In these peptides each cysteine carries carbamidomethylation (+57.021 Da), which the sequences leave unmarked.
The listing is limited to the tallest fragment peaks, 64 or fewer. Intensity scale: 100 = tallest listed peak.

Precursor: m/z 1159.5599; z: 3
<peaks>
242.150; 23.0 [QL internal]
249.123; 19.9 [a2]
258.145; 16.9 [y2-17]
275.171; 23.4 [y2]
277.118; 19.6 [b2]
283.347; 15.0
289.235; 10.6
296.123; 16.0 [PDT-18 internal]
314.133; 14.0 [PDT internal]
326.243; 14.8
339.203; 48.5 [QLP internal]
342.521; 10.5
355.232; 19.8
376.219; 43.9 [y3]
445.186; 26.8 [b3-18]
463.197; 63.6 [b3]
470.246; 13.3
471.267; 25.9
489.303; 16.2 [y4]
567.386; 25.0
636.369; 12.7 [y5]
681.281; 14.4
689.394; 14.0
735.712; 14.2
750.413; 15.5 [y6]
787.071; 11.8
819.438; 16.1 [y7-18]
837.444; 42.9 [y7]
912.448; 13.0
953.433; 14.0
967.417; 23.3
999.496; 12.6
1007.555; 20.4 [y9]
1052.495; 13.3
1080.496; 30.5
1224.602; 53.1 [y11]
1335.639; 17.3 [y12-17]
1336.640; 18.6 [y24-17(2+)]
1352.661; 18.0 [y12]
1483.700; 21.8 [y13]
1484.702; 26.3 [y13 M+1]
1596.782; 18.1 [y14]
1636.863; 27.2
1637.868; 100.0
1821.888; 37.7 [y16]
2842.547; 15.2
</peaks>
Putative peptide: EFWLPDTFGYSAQLPQIMQGCGISNFLTQK, probable
Modified residues: only the fixed ones
Matched intensity: 60%
Backbone bonds with an ion: 14 of 29
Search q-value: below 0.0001
Measured neutral mass: 3475.658 Da
Residues whose order the peaks leave open: E1-F2, L4-L14, P15-Q16, G20-C21, G22-I23, Q29-K30

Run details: The material is from Dicentrarchus labrax. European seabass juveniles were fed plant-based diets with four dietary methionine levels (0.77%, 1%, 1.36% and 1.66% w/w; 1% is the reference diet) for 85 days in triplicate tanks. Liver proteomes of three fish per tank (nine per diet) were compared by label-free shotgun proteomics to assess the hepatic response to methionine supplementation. The sample: material: liver; time: 85 days of feeding. The digest was prepared with trypsin. Instrument used: Q Exactive.